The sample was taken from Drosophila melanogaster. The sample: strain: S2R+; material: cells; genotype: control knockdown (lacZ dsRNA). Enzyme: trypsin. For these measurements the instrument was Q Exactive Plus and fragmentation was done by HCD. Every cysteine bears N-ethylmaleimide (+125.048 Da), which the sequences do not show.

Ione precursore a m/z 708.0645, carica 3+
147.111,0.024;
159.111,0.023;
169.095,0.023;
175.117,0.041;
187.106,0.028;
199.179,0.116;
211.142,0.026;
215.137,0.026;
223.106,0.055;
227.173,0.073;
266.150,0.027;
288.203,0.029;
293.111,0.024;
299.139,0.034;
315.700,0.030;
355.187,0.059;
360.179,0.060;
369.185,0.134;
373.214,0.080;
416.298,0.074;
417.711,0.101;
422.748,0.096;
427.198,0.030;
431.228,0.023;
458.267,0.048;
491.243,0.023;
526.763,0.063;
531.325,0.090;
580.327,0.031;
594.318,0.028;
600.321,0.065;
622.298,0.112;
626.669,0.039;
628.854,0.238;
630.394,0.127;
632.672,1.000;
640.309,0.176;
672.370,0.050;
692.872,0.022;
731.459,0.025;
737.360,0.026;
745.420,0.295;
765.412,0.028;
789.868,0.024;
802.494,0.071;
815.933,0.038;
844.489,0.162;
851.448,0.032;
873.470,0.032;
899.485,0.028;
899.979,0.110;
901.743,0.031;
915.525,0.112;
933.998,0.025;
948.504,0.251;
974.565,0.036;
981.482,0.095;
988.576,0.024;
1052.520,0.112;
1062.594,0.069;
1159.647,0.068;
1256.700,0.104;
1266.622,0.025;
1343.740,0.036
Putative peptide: ILPPATWSPPFAVDVDKLR (confidence 0.99)
Monoisotopic mass: 2121.1623 Da; Error: +4.4 ppm; Share of listed intensity explained: 72%; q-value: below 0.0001; From protein: Lysine-specific demethylase 5 (Kdm5, Q9VMJ7); Position in protein: 193-211; Neutral mass: 2121.172 Da; Order not fixed by the main ion series: none
Peak annotations:
PA internal 169.095
y1 175.117
a2 199.179
LP internal 211.142
b2 227.173
PPA internal 266.150
y2 288.203
y5^2 315.700
y6^2 373.214
y3 416.298
y7^2 422.748
y8^2 458.267
y4 531.325
y10^2 580.327
y16^3 600.321
y11^2 628.854
y5 630.394
y17^3 632.672
PPATWS internal 640.309
y12^2 672.370
y6 745.420
y13^2 765.412
y14^2 815.933
y7 844.489
y15^2 851.448
y16^2 899.979
y8 915.525
y17^2 948.504
y9 1062.594
y10 1159.647
y11 1256.700
y12 1343.740